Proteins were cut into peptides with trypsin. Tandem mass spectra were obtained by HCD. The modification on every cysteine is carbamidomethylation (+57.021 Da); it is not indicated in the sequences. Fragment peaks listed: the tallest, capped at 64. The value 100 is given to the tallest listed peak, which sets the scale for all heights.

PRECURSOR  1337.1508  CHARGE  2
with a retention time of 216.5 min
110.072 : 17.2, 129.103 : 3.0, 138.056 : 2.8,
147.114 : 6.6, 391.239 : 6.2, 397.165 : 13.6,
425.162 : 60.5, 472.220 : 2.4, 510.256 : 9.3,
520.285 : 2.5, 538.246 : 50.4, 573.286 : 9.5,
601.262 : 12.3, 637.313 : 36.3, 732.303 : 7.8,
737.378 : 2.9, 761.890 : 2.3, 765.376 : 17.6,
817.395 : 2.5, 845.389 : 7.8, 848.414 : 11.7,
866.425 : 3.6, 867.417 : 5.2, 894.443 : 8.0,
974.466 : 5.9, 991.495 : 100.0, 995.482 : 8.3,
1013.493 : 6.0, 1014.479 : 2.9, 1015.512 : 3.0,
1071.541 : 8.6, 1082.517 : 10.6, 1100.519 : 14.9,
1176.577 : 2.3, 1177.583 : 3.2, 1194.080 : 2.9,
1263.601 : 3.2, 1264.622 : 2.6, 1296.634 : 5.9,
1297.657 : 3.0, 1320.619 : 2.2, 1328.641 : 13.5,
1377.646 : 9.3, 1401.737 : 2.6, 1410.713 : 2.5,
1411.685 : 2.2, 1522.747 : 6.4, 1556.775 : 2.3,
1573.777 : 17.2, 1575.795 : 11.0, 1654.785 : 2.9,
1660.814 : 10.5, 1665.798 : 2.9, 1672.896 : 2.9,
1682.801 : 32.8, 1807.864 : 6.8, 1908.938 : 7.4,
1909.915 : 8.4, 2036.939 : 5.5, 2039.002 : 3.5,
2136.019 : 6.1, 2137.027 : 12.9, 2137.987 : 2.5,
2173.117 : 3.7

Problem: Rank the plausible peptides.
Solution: {"(ac)-MNHIVQTFSPVNSGQPPNYEMLK": "99%"}

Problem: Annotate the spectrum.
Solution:
- y1, 147.114
- y3, 391.239
- y4, 520.285
- y7, 894.443
- y8, 991.495
- y10, 1176.577
- y11, 1263.601
- y12, 1377.646
- y14, 1573.777
- y15, 1660.814
- y16, 1807.864
- y17, 1908.938
- y19, 2136.019
- b3, 425.162
- b4, 538.246
- b5, 637.313
- b6, 765.376
- b7, 866.425
- b8, 1013.493
- b9, 1100.519
- b11, 1296.634
- b15, 1682.801
- y1-H2O, 129.103
- y8-NH3, 974.466
- b7-H2O, 848.414
- b8-H2O, 995.482
- b9-H2O, 1082.517
- b15-NH3, 1665.798
- a3, 397.165
- a6, 737.378
- prec-NH3^2+, 1328.641
- int(PPNY), 472.220
- int(PPNYE), 601.262
- int(PPNYEM), 732.303
- imm. H, 110.072
- y10 13C, 1177.583
- y19 13C, 2137.027

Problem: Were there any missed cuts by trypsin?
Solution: No.

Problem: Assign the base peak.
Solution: The identity of the m/z 991.495 peak is y8: the last 8 residues (PPNYEMLK), charge 1+.

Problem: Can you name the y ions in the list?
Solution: y1, y3, y4, y7, y8, y10, y11, y12, y14, y15, y16, y17 and y19.

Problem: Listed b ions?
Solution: b3, b4, b5, b6, b7, b8, b9, b11 and b15.